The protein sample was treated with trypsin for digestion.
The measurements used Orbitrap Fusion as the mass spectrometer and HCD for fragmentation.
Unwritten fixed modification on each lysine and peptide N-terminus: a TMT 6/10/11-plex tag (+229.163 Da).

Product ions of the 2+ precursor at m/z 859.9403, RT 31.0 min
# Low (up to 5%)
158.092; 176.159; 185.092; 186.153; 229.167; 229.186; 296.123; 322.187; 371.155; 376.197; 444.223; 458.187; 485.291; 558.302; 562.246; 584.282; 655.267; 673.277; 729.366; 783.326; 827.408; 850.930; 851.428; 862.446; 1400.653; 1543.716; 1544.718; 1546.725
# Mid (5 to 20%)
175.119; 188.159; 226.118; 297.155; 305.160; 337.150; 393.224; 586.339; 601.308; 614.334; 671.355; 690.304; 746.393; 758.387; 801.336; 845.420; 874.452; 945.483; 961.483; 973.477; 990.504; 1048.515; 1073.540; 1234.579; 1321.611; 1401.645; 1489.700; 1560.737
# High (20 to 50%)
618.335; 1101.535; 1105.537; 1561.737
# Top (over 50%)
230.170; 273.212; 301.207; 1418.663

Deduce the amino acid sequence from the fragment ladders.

The 2+ precursor at m/z 859.9403 corresponds to a neutral mass of 1717.866 Da.

y ions, from the C-terminus, starting at water plus a proton (19.018):
y1 175.119: +156.101 = R
y2 322.187: +147.068 = F
y3 393.224: +71.037 = A
y5 618.335: +225.111 = a mass that would fit P + Q
y6 746.393: +128.058 = Q
y7 874.452: +128.059 = Q
y8 961.483: +87.031 = S
y9 1048.515: +87.032 = S
y10 1105.537: +57.022 = G
y11 1234.579: +129.042 = E
y12 1321.611: +87.032 = S
y13 1418.663: +97.052 = P
Taking the last y ion from MH+ leaves 300.21 = A with the terminal +229.16

b series, read from the N-terminus, beginning at a proton (1.007):
b1 301.207: +300.200 = A with the terminal +229.16
b3 485.291: +184.084 = a mass that would fit P + S
b4 614.334: +129.043 = E
b5 671.355: +57.021 = G
b6 758.387: +87.032 = S
b7 845.420: +87.033 = S
b8 973.477: +128.057 = Q
b9 1101.535: +128.058 = Q

These steps get as far as APSEGSSQQ[gap 225.111]AFR, leaving the gaps open.

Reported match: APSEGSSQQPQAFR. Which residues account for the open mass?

225.111 Da is PQ, whose residues add up to 225.111.
The whole peptide comes to 1717.859 Da, against 1717.866 measured.

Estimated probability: 0.99
Fragment annotation:
158.092 → y1-NH3
175.119 → y1
185.092 → internal PS
226.118 → internal QP
230.170 → intact tag
273.212 → a1
297.155 → internal PQA
301.207 → b1
305.160 → y2-NH3
322.187 → y2
371.155 → internal PSEG
376.197 → y3-NH3
393.224 → y3
444.223 → internal PQAF
458.187 → internal PSEGS
485.291 → b3
586.339 → a4
601.308 → y5-NH3
614.334 → b4
618.335 → y5
671.355 → b5
729.366 → y6-NH3
746.393 → y6
758.387 → b6
827.408 → b7-H2O
845.420 → b7
850.930 → p-H2O++
851.428 → p-NH3++
874.452 → y7
945.483 → a8
961.483 → y8
973.477 → b8
1048.515 → y9
1073.540 → a9
1101.535 → b9
1105.537 → y10
1234.579 → y11
1321.611 → y12
1400.653 → y13-H2O
1401.645 → y13-NH3
1418.663 → y13